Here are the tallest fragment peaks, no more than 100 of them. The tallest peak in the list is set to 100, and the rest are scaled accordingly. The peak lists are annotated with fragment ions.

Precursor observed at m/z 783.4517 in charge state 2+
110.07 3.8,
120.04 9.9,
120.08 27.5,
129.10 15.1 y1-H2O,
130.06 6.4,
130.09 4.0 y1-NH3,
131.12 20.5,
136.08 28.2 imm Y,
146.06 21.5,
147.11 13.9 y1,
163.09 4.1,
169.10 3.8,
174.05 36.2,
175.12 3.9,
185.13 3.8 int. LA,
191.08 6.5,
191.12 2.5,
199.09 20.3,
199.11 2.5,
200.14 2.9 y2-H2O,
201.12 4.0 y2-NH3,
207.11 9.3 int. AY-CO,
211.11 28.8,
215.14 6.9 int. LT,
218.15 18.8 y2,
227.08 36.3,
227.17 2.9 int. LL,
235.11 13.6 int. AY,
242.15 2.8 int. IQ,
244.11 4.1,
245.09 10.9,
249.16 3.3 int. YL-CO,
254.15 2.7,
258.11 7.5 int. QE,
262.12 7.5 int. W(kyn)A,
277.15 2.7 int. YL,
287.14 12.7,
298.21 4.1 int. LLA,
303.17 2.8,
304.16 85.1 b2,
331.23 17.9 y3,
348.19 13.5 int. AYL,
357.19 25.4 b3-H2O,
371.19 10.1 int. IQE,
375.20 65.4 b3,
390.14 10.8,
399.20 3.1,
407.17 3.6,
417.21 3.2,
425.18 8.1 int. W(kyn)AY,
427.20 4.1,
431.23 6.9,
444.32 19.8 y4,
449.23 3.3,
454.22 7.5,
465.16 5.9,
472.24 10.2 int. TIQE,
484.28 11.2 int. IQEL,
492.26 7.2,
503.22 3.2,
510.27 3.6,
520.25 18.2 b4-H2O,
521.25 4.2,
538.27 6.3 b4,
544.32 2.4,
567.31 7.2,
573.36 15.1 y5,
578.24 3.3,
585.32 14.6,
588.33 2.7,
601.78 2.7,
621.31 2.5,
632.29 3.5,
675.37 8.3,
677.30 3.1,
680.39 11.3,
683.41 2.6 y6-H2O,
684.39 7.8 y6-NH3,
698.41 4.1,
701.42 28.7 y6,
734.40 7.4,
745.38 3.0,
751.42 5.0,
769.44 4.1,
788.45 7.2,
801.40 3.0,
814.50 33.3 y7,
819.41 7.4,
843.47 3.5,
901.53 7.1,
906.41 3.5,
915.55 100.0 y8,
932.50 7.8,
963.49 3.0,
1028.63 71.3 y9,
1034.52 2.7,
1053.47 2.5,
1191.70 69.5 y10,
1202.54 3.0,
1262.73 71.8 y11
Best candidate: LW(kyn)AYLTIQELLAK, 85%; else something else, 15%
Calculated monoisotopic mass: 1564.8865 Da
Share of listed intensity explained: 64%
Bonds covered: 11 of 12
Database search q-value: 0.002
Taxon: Homo sapiens

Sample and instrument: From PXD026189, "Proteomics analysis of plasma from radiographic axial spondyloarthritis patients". The biological source of the sample is Homo sapiens. Sample details: material: depleted plasma; treatment: adalimumab; clinical group: axial spondyloarthritis, non-responder. The digest was prepared with trypsin. MS/MS acquired on Q Exactive HF.